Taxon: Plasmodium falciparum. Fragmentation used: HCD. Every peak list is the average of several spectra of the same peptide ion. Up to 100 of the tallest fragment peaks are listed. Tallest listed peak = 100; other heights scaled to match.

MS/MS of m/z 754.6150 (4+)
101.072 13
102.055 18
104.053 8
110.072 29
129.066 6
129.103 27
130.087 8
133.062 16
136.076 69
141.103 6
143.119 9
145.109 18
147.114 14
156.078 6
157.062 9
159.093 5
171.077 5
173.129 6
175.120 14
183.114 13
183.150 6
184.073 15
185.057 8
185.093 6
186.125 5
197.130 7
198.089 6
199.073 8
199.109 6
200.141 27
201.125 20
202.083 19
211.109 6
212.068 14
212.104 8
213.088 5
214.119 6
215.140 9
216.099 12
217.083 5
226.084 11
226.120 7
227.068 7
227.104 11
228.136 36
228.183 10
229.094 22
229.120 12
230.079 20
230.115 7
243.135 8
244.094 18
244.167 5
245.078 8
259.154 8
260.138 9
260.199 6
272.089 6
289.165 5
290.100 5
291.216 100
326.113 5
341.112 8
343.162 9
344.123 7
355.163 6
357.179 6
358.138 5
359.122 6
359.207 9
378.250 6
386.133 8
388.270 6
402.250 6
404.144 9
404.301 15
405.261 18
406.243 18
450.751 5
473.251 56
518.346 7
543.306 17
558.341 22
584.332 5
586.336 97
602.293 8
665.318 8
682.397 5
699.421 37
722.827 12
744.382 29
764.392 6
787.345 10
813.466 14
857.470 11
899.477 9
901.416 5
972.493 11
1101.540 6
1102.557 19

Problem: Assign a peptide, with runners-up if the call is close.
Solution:
* [iTRAQ4plex]-DVNLINSSDINLEDNNEDISNHDK[iTRAQ4plex] 99%

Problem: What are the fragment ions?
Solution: 291.216 y1, 586.336 b4, 473.251 b3, 699.421 b5, 744.382 y5, 110.072 imm(H), 558.341 a4, 1102.557 b9, 406.243 y2, 145.109 whole tag, 102.055 imm(E), 543.306 y3, 813.466 b6, 722.827 y11++, 972.493 y7, 857.470 y6, 787.345 y12++, 260.138 b1, 359.207 b2, 343.162 int. DIN, 404.144 int. NSSD, 341.112 int. EDN-H2O, 665.318 y10++, 344.123 int. DNN, 272.089 int. SSD-H2O, 357.179 int. NLE, 1101.540 y8, 359.122 int. EDN, 290.100 int. SSD, 682.397 b5-NH3, 358.138 int. NNE

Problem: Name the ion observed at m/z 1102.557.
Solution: Ion: b9. m/z: 1102.557. Corresponds to the first 9 residues (DVNLINSSD), charge 1+.

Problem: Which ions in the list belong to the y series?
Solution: y1, y2, y3, y5, y6, y7, y8, y10, y11 and y12.

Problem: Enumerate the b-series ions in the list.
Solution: b1, b2, b3, b4, b5, b6 and b9.